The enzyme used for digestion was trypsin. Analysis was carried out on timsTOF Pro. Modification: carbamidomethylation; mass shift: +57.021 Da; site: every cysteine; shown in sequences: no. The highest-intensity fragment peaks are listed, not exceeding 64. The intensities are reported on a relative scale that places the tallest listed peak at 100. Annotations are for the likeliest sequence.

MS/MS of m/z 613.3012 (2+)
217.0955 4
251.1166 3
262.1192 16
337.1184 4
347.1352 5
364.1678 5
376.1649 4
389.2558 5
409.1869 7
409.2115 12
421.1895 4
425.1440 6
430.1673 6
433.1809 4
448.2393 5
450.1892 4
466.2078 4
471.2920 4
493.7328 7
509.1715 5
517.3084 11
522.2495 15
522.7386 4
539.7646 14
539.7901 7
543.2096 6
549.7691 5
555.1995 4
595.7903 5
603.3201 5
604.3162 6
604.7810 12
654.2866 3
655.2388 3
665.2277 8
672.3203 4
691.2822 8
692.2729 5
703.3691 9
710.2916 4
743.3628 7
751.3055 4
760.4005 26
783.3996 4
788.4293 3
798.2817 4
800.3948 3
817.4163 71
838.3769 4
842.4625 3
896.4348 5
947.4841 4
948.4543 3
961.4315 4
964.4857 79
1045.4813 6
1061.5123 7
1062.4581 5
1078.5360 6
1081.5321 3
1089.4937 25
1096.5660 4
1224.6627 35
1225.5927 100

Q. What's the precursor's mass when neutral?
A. Taking the proton mass 1.00728 off the m/z and then multiplying by 2 gives 1224.588 Da.

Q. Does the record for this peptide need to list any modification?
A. None.

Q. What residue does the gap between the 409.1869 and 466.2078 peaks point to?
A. The gap amounts to 57.0209; the matching residue is glycine (G) at residue mass 57.0215.

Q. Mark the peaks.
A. {"precursor": 1225.59, "y9": 964.49, "y8": 817.42, "y7": 760.40, "b2": 262.12, "y10^2+": 539.76, "y8^2+": 409.21, "precursor-NH3^2+": 604.78, "y4": 517.31, "y6": 703.37, "b7-H2O": 691.28, "b3": 409.19, "y7-NH3": 743.36, "y10-NH3": 1061.51, "y10": 1078.54, "y3": 389.26, "b7-NH3": 692.27, "b10-NH3": 1062.46, "b4": 466.21, "y8-NH3": 800.39}

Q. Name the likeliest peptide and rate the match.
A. FNFGGGEQNKK
Match probability: 99%